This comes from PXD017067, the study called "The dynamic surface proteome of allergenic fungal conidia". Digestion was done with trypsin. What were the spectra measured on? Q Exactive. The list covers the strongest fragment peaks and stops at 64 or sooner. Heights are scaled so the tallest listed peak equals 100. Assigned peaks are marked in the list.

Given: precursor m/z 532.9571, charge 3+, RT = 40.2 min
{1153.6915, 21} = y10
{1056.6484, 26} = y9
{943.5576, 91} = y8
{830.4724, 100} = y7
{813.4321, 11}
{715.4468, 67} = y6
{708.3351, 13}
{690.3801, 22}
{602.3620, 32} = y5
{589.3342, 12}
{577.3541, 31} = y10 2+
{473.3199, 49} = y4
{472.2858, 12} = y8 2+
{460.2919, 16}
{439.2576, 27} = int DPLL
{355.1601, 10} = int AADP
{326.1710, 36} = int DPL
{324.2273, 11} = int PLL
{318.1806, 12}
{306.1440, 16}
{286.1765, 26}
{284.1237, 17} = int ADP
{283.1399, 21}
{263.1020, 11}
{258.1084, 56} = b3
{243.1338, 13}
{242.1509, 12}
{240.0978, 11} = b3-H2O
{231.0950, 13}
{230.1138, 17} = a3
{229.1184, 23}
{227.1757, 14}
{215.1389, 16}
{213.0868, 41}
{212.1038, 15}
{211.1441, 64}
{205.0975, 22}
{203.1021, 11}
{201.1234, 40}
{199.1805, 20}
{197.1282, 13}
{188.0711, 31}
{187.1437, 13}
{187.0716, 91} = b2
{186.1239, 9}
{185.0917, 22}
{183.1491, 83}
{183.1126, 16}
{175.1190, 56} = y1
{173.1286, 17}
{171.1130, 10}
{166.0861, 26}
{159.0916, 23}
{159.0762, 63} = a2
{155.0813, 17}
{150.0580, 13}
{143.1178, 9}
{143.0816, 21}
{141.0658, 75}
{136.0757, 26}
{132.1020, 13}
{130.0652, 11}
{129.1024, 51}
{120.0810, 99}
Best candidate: ADAADPLLDLEGLKR
Confidence in the match: almost certain, 99%
Theoretical neutral mass: 1595.8519 Da; Precursor neutral mass: 1595.849 Da; Peptide ends: one end was not made by the enzyme